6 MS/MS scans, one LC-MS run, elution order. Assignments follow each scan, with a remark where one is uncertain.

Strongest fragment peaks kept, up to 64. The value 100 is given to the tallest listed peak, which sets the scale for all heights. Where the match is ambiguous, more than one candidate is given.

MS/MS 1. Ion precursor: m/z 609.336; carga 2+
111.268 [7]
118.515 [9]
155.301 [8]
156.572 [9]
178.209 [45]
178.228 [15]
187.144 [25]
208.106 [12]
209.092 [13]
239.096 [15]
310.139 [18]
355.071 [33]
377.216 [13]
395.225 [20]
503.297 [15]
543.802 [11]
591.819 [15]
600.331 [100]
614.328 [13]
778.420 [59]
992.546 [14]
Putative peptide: QPTIFQNK(+114.04)K, 0.75; else QPTIFQNKK(+114.04), 0.15
Fragment ions under the best match:
* 600.331 = prec-H2O++
* 778.420 = y5
* 310.139 = b3-NH3
* 503.297 = y3
* 992.546 = y7
* 209.092 = b2-NH3
* 614.328 = y4-NH3
* 208.106 = b2-H2O

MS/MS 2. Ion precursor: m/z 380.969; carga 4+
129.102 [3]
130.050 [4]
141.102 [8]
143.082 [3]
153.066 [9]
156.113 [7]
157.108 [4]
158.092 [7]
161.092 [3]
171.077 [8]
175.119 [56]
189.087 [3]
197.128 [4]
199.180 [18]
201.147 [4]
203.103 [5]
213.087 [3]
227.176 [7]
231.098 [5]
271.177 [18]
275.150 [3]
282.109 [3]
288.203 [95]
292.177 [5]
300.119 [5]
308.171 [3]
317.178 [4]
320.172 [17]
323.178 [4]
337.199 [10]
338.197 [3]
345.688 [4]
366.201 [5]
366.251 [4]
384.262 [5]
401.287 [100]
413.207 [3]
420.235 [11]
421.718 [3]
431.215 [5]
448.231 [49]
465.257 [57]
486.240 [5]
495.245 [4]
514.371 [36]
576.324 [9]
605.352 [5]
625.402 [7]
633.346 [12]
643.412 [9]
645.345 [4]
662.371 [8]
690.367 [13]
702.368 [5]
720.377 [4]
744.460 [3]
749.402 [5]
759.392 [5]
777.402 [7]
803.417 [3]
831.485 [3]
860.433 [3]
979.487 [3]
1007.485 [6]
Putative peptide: RYQK(+114.04)STELLIR, 0.99
Fragment ions:
* 401.287 = y3
* 288.203 = y2
* 175.119 = y1
* 448.231 = b3
* 514.371 = y4
* 199.180 = int LL-CO
* 271.177 = y2-NH3
* 320.172 = b2
* 690.367 = b4
* 420.235 = a3
* 643.412 = y5
* 662.371 = a4
* 171.077 = int ST-H2O
* 158.092 = y1-NH3
* 227.176 = int LL
* 625.402 = y5-H2O
* 777.402 = b5
* 1007.485 = b7
* 384.262 = y3-NH3
* 749.402 = a5
* 231.098 = int TE
* 431.215 = b6-NH3++
* 203.103 = int TE-CO
* 759.392 = b5-H2O
* 292.177 = a2
* 157.108 = y1-H2O
* 201.147 = y3++
* 495.245 = b7-H2O++
* 345.688 = b4++
* 161.092 = int ST-CO
* 213.087 = int TE-H2O
* 860.433 = b6-H2O
* 189.087 = int ST
* 744.460 = y6

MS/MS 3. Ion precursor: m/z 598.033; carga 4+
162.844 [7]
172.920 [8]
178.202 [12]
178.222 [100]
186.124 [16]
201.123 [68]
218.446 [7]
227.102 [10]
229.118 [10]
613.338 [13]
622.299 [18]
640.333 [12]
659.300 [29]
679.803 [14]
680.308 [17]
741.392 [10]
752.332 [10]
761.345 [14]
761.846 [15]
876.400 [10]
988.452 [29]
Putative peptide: DIGKPEVEYDC(+57.02)DNLQHSK(+114.04)K, 0.85
Fragment ions:
* 201.123 = a2
* 659.300 = y15+++
* 988.452 = y15++
* 622.299 = y9++
* 680.308 = y10++ isotope
* 186.124 = int GK
* 761.846 = y11++ isotope
* 679.803 = y10++
* 761.345 = y11++
* 613.338 = y4
* 640.333 = b6
* 741.392 = y5
* 752.332 = y11-H2O++
* 227.102 = int PE
* 229.118 = b2

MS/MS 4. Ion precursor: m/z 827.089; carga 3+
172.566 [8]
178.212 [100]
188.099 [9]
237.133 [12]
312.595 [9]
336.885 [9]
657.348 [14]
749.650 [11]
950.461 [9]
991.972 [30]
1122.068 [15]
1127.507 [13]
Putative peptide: VHPNSVHIC(+57.02)AVVVEYETK(+114.04)AGR, 0.60
Fragment ions:
* 1122.068 = y19++
* 657.348 = b12++
* 237.133 = b2

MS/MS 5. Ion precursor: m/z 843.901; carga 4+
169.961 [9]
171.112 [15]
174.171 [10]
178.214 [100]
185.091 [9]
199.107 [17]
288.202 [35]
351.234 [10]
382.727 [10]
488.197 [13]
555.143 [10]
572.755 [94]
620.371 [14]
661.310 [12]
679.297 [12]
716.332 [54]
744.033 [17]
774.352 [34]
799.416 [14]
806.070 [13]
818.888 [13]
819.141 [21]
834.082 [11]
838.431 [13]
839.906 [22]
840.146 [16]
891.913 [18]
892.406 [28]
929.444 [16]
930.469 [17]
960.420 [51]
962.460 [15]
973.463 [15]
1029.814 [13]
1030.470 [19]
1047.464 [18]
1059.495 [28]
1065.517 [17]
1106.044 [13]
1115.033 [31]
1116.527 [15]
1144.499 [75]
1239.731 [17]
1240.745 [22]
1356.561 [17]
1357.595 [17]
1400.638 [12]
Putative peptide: TPSSDVLVFDYTKHPSK(+114.04)PDPSGEC(+57.02)NPDLR, 0.70; else TPSSDVLVFDYTK(+114.04)HPSKPDPSGEC(+57.02)NPDLR, 0.20
Fragment ions under the best match:
* 572.755 = y10++
* 1144.499 = y10
* 960.420 = y8
* 288.202 = y2
* 774.352 = y6
* 1115.033 = b19++
* 1047.464 = y9
* 891.913 = y15++
* 1356.561 = y12
* 199.107 = b2
* 929.444 = y23+++
* 171.112 = a2
* 962.460 = y24+++
* 799.416 = b8
* 1029.814 = y26+++
* 1106.044 = b19-H2O++
* 488.197 = b5
* 185.091 = int PS

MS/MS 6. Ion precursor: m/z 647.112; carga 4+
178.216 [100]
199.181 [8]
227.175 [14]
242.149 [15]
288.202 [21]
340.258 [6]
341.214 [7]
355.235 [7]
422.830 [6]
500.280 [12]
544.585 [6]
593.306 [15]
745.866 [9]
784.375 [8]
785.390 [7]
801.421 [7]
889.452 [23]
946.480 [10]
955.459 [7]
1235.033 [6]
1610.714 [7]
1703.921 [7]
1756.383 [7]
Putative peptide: LQLLLLNPLK(+114.04)EMSNINHPDIR, 0.90
Fragment ions:
* 889.452 = y14++
* 288.202 = y2
* 593.306 = y14+++
* 242.149 = b2
* 500.280 = y4
* 946.480 = y15++
* 784.375 = y12++
* 355.235 = b3
* 1703.921 = b14-H2O
* 340.258 = int LLL

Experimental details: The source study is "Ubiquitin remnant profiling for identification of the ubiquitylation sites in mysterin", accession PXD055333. Material from Homo sapiens was analysed. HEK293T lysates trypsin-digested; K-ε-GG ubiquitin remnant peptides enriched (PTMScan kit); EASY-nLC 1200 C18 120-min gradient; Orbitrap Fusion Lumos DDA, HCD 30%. Recorded for this sample: strain: HEK293T; material: cells; genotype: mysterin RING finger mutant (H4014N) overexpression; extract: K-ε-GG ubiquitin remnant peptide enrichment. The protease used was trypsin. Spectra were recorded on Orbitrap Fusion Lumos using HCD fragmentation.